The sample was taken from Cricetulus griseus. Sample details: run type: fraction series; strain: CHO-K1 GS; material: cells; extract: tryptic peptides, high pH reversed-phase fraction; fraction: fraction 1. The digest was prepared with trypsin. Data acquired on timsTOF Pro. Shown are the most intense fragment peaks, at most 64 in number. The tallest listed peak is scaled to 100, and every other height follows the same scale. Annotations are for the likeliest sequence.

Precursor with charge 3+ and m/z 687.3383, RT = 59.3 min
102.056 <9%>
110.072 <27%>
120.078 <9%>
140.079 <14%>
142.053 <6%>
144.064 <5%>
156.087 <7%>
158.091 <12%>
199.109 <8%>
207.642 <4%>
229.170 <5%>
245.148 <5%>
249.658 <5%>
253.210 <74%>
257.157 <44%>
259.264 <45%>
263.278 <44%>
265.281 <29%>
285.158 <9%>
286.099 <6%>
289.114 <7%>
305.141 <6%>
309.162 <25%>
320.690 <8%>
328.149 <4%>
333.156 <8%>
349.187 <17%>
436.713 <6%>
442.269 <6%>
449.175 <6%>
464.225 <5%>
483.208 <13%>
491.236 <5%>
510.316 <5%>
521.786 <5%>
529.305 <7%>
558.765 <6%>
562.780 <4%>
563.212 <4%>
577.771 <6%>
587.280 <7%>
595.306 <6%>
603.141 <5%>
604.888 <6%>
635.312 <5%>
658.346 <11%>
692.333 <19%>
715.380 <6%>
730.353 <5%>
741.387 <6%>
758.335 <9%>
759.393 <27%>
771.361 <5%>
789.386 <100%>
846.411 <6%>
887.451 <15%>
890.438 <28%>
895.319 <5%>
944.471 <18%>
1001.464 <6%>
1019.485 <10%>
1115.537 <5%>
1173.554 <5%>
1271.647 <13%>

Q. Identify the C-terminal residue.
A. Arginine [R].

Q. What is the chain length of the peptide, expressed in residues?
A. 16 amino acid residues.

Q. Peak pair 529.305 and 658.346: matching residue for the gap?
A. Difference 129.041, in line with glutamate (E) (residue mass 129.043).

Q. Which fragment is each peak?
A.
ion	m/z
y5	635.312
y6 +G	692.333
y7 +P	789.386
y8 +T	890.438
y9 +E	1019.485
y10 2+ +P	558.765
y11 +G	1173.554
y11 2+	587.280
b1 +[+304.2071]-H	442.269
b2 +S	529.305
b3 +E	658.346
b4 +T	759.393
b5 +Q	887.451
b6 +G	944.471
y1-NH3	158.091
y8-H2O 2+	436.713
y9-H2O	1001.464
b4-H2O	741.387
b6-NH3 2+	464.225
internal PET	328.149
imm(E)	102.056
imm(H)	110.072
imm(F)	120.078

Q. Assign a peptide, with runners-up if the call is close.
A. [+304.2071]-HSETQGPETPGSEFPR (confidence 99%)